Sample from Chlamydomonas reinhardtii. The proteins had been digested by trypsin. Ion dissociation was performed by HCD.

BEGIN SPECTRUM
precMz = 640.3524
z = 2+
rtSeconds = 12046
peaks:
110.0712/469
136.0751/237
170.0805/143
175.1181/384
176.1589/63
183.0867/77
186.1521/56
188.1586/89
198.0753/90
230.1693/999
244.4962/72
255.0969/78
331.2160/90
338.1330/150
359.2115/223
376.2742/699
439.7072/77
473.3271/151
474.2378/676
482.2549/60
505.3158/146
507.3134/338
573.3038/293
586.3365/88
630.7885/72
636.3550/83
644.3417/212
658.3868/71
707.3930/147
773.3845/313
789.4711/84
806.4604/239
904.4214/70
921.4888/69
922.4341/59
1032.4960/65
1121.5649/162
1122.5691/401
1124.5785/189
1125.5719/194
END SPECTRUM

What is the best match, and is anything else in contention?
1. [+229.1629]-EDVAEMK[+229.1629] [99%]

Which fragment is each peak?
376.2742 is y1, 507.3134 is y2, 636.3550 is y3, 707.3930 is y4, 806.4604 is y5, 921.4888 is y6, 359.2115 is b1, 474.2378 is b2, 573.3038 is b3, 644.3417 is b4, 773.3845 is b5, 904.4214 is b6, 331.2160 is a1, 230.1693 is tag ion

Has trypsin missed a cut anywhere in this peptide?
Missed sites: 0.

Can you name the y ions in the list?
y1, y2, y3, y4, y5 and y6.

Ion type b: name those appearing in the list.
b1, b2, b3, b4, b5 and b6.

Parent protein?
Dynein regulatory complex subunit 4 (DRC4, Q7XJ96), residues 252 to 258.